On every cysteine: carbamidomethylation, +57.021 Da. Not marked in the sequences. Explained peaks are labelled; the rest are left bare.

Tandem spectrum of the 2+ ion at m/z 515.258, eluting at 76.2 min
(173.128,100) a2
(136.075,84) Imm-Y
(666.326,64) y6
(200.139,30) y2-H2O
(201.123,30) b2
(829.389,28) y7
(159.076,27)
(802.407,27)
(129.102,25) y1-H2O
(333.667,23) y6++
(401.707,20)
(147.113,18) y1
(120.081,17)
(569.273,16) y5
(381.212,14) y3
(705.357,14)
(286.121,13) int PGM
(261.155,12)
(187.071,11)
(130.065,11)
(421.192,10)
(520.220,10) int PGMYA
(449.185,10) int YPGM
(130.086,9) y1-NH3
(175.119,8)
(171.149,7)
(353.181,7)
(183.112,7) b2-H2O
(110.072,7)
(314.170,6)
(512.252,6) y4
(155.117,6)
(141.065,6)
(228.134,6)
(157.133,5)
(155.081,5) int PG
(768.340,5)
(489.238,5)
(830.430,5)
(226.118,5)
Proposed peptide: SIYPGMYAK
ID confidence: high, 99%
Molecular formula: C48H72N10O13S; Calculated monoisotopic mass: 1028.5001 Da; Matched intensity: 68%; Precursor neutral mass: 1028.501 Da

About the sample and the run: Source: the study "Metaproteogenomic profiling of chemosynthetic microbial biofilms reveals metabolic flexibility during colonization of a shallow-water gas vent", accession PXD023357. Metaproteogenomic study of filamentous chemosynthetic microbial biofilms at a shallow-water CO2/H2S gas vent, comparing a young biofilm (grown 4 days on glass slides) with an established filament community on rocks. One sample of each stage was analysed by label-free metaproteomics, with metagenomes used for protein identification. Sample details: organism: microbial mat metagenome (Epsilon- and Gammaproteobacteria); material: filamentous microbial biofilm; setting: shallow-water marine gas vent, about 3 m depth; extract: total protein, Laemmli buffer and urea, in-gel trypsin digest; method: label-free nanoLC-MS/MS, C18, Q Exactive HF, data-dependent acquisition. The enzyme used for digestion was trypsin.